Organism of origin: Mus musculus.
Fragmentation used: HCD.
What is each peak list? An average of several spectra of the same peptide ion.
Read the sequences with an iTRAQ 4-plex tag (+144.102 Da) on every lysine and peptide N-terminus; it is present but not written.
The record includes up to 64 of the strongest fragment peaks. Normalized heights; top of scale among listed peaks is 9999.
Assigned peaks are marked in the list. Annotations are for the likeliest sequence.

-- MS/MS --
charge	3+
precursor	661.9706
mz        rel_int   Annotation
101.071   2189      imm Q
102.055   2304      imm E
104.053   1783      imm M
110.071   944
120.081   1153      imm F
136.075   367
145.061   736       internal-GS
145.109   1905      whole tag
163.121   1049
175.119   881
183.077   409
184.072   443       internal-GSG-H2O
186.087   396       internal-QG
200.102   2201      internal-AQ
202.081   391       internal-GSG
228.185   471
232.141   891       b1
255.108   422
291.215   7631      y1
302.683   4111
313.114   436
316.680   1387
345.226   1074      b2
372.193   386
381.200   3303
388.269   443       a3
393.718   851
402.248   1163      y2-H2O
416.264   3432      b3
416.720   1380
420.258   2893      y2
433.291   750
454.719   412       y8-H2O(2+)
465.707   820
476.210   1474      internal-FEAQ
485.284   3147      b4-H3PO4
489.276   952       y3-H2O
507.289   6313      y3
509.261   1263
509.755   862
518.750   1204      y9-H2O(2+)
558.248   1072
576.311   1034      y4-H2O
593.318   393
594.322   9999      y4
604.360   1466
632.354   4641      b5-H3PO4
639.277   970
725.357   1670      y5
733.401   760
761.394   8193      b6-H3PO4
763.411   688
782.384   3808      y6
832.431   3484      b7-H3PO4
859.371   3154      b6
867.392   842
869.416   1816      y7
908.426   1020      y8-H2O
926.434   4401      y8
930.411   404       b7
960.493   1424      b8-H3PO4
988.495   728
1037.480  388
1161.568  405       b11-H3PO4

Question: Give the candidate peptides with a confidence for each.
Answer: SLAS(ph)FEAQGSGMSSEK 99%

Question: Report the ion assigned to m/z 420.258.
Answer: Ion: y2. m/z: 420.258. Corresponds to the last 2 residues (EK), charge 1+.

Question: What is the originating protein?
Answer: Protein ITPRID2 (Itprid2, Q922B9), residues 664 to 679.